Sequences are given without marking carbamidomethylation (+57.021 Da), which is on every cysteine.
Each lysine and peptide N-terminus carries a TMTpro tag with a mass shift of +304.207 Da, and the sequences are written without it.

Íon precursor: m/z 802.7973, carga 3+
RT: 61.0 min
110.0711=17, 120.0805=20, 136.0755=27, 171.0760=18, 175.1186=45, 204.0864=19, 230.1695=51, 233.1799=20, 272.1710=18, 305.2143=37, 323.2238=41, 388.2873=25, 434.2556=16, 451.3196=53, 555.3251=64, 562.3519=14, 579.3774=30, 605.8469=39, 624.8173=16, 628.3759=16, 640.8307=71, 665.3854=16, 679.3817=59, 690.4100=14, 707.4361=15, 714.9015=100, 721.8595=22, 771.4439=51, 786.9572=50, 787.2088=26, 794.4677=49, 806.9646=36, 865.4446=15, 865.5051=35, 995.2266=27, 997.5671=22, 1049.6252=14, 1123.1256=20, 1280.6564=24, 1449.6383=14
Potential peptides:
- EKQDTFALASQQK, 99%
Mods: only the fixed ones | Formula: C88[13C]21H179N21[15N]6O32 | Monoisotopic mass: 2405.3736 Da | Precursor mass error: -1.5 ppm | Intensity explained: 51% | Backbone bonds with an ion: 10 of 12 | Protein match: 3-ketoacyl-CoA thiolase, peroxisomal (ACAA1, P09110) | Position in protein: 197-209 | Observed mass: 2405.370 Da
Peak assignments:
* 120.0805 = immonium F
* 305.2143 = intact tag
* 434.2556 = b1
* 451.3196 = y1
* 555.3251 = b4++
* 562.3519 = y2-NH3
* 579.3774 = y2
* 605.8469 = b5++
* 679.3817 = b6++
* 690.4100 = y3-NH3
* 707.4361 = y3
* 714.9015 = b7++
* 771.4439 = b8++
* 794.4677 = y4
* 806.9646 = b9++
* 865.5051 = y5
* 1049.6252 = y7

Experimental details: This sample is of Homo sapiens origin. The digest was prepared with trypsin. Fragment spectra were generated by HCD and measured on Orbitrap Exploris 480.